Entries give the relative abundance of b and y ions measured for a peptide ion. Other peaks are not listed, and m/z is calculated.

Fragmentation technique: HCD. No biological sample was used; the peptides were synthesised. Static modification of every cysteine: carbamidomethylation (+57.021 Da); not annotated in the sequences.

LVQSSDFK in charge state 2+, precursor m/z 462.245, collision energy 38
147.113 100 y1
213.160 14 b2
294.181 55 y2
341.218 9 b3
409.208 6 y3
583.272 23 y5
711.331 15 y6
810.399 9 y7

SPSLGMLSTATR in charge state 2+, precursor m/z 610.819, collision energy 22
175.119 4 y1
185.092 16 b2
272.124 14 b3
276.167 4 y2
347.204 5 y3
385.208 21 b4
418.718 2 y8^2
442.230 12 b5
448.251 10 y4
518.776 14 y10^2
535.283 41 y5
567.303 32 y11^2
573.270 12 b6
648.367 34 y6
686.354 16 b7
773.386 5 b8
779.408 22 y7
836.429 100 y8
874.434 2 b9
945.471 3 b10
949.514 18 y9
1036.546 22 y10
1133.598 2 y11

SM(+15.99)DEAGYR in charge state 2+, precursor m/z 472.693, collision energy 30
175.119 8 y1
235.075 22 b2
350.102 9 b3
395.204 17 y3
429.177 4 y7^2
466.241 29 y4
479.144 4 b4
595.283 20 y5
710.310 100 y6